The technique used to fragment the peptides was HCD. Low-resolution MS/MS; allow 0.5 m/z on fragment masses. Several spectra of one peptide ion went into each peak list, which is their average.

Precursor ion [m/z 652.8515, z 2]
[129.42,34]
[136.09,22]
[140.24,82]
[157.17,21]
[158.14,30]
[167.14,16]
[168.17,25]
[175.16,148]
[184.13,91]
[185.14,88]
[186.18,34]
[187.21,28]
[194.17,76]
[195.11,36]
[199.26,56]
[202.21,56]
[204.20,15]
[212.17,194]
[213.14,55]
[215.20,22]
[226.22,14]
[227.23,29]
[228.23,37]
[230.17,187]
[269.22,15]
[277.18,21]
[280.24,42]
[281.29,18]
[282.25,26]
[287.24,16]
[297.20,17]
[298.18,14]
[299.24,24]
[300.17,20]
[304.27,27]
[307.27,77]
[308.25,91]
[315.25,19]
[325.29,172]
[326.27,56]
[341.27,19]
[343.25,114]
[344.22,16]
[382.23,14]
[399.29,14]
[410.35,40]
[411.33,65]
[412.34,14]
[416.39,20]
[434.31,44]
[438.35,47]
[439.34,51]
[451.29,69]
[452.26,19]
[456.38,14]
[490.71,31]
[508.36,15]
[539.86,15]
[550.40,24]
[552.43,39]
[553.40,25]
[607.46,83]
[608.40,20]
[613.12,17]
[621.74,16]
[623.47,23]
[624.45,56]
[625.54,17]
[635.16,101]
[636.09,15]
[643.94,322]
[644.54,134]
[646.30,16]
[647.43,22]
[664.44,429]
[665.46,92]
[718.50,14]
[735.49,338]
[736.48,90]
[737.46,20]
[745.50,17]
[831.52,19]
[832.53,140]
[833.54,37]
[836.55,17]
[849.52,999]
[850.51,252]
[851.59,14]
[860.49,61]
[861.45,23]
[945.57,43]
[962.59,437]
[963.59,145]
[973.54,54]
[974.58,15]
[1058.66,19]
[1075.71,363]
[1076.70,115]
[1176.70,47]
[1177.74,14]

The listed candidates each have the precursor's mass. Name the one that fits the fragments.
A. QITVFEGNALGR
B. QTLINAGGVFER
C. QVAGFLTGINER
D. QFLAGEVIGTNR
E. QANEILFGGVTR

Option: B; peptide: QTLINAGGVFER. How many b and y ions match? 6 for A, 14 for B, 5 for C, 4 for D and 4 for E.

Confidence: 0.99
Identified fragments: 157.17 (y1-H2O) | 158.14 (y1-NH3) | 175.16 (y1) | 202.21 (a2) | 212.17 (b2-H2O) | 230.17 (b2) | 304.27 (y2) | 325.29 (b3-H2O) | 343.25 (b3) | 434.31 (y3-NH3) | 438.35 (b4-H2O) | 439.34 (b4-NH3) | 451.29 (y3) | 452.26 (y3 isotope) | 550.40 (y4) | 552.43 (b5-H2O) | 607.46 (y5) | 608.40 (y5 isotope) | 623.47 (b6-H2O) | 624.45 (b6-NH3) | 625.54 (b6-NH3 isotope) | 643.94 (precursor-H2O(2+)) | 647.43 (y6-NH3) | 664.44 (y6) | 665.46 (y6 isotope) | 735.49 (y7) | 736.48 (y7 isotope) | 832.53 (y8-NH3) | 833.54 (y8-NH3 isotope) | 849.52 (y8) | 850.51 (y8 isotope) | 945.57 (y9-NH3) | 962.59 (y9) | 963.59 (y9 isotope) | 1075.71 (y10) | 1076.70 (y10 isotope) | 1176.70 (y11) | 1177.74 (y11 isotope)